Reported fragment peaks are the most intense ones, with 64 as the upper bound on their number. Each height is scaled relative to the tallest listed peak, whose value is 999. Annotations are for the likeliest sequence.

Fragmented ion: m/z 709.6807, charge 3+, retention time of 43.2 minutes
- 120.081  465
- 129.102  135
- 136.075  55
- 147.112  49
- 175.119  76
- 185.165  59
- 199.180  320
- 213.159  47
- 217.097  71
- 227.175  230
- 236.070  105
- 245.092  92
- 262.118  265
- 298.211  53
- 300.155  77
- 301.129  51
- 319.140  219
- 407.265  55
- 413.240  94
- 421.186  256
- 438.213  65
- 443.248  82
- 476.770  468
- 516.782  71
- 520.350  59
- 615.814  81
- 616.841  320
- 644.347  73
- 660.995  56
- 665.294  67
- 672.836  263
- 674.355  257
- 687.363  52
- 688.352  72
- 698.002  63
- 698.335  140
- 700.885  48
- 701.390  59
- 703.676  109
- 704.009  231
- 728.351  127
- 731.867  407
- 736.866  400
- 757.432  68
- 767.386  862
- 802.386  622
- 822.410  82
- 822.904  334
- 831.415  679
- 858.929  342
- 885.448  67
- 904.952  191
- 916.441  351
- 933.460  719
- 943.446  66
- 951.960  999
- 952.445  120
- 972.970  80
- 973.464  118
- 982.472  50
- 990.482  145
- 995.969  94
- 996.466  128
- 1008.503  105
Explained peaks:
- 120.081: imm. F
- 175.119: y1
- 245.092: b2-NH3
- 262.118: b2
- 301.129: b3-H2O
- 319.140: b3
- 443.248: y7 2+
- 516.782: y8 2+
- 616.841: y10 2+
- 674.355: y11 2+
- 703.676: parent-H2O 3+
- 704.009: parent-NH3 3+
- 731.867: y12 2+
- 767.386: y13 2+
- 822.410: y14-H2O 2+
- 822.904: y14-NH3 2+
- 831.415: y14 2+
- 904.952: y15 2+
- 933.460: y16 2+
- 990.482: y17 2+
Best hit: FNGFQADDSIFPTEIRNR
Estimated probability: 99%
Not ruled out: none in contention
Chemical formula: C94H139N27O30
Calculated mass: 2126.0181 Da
Backbone bonds with an ion: 11 of 17
Observed mass: 2126.020 Da
Order not shown by the fragments: S9-I10, P12-N17

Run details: The sample: run type: standard. MS2 fragmentation method: HCD. The sample consists of synthetic peptides.